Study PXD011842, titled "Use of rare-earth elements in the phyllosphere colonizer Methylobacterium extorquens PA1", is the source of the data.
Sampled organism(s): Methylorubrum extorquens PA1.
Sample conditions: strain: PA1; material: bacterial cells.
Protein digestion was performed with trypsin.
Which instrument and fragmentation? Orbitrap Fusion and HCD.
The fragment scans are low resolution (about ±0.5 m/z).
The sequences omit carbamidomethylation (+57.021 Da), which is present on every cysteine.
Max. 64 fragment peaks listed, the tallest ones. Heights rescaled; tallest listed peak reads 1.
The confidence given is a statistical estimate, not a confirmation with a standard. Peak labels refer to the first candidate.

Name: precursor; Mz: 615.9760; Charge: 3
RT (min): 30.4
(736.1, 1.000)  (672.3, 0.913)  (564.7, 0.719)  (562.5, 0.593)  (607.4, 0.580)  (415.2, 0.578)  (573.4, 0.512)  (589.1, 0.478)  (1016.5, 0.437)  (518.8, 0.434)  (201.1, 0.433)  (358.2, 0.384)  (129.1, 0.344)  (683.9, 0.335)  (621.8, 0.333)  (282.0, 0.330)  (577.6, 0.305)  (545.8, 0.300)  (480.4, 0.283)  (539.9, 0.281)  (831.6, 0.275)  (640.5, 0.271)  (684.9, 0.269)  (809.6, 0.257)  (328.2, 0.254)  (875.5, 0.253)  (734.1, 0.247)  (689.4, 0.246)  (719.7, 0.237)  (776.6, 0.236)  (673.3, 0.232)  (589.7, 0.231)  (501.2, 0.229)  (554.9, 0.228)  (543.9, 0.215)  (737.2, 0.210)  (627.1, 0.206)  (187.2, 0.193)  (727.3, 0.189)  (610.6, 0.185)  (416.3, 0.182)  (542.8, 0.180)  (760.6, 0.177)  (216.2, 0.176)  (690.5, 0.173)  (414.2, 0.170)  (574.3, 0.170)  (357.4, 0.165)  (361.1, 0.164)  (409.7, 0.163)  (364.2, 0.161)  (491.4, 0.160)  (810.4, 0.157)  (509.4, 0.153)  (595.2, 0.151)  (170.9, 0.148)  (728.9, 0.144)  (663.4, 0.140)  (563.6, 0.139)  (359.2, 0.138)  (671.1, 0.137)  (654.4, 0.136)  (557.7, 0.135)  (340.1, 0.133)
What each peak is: y6 = 689.4, y8 = 831.6, y9^2 = 480.4, y11^2 = 564.7, y12^2 = 621.8, y13^2 = 672.3, y15^2 = 736.1, y16^2 = 809.6, b11^2 = 543.9, y1-18 = 129.1, b3-18 = 358.2, a2 = 201.1
Hits: {"EVM[Oxidation]GATNPAQAADGTIRK": "99%"}
Mods: oxidation on M3
Precursor mass error: +0.6 ppm
Intensity explained: 30%
Bonds covered: 9 of 17
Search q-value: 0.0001
Organism: Methylorubrum extorquens
Precursor neutral mass: 1844.906 Da
Order taken from the database: E1-V2, G4-A5, P8-A9, D13-K18